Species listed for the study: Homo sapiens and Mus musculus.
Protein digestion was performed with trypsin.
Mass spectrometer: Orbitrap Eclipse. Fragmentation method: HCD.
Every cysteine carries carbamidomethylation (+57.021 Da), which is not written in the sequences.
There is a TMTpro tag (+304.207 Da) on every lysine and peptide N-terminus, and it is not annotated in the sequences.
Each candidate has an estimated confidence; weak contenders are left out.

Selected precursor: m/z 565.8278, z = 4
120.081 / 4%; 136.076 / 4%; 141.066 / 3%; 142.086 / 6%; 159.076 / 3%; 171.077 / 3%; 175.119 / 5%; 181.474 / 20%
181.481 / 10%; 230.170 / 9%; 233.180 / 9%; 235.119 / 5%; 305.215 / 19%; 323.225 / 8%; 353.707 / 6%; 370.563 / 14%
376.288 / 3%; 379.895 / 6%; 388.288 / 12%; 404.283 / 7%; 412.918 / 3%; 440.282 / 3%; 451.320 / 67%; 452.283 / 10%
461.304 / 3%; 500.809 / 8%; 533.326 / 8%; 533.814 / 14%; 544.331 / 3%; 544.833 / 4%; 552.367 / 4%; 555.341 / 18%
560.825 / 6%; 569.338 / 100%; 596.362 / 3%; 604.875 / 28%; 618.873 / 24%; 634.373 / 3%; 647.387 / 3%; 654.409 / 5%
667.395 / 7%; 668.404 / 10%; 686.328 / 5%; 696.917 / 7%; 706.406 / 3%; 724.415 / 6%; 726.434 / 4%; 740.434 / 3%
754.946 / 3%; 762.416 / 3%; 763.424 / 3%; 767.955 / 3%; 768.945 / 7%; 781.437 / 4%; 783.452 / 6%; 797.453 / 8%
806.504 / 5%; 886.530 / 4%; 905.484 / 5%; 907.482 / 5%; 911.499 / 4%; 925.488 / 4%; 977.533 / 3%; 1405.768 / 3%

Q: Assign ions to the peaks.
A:
| m/z | ion |
|---|---|
| 141.066 | GT-H2O internal |
| 159.076 | GT internal |
| 235.119 | PH internal |
| 305.215 | intact tag |
| 353.707 | y4-H2O++ |
| 376.288 | a1 |
| 379.895 | b7+++ |
| 404.283 | b1 |
| 412.918 | b8+++ |
| 451.320 | y1 |
| 452.283 | b5++ |
| 500.809 | b6++ |
| 533.326 | b2 |
| 560.825 | b7-NH3++ |
| 569.338 | b7++ |
| 618.873 | b8++ |
| 634.373 | b3 |
| 667.395 | y3 |
| 668.404 | b9++ |
| 696.917 | b10++ |
| 706.406 | y4-H2O |
| 724.415 | y4 |
| 740.434 | b11++ |
| 763.424 | y5-H2O |
| 768.945 | b12++ |
| 781.437 | y5 |
| 797.453 | b13++ |
| 886.530 | b5-NH3 |
| 905.484 | b15++ |
| 907.482 | y7-H2O |
| 925.488 | y7 |

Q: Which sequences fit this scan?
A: VETLRPHVVGSGGTDK
Assignment confidence: 99%
Next best: none close

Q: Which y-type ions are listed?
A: y1, y3, y4, y5 and y7.

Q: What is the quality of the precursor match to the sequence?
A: -0.5 ppm, based on a calculated m/z of 565.8281.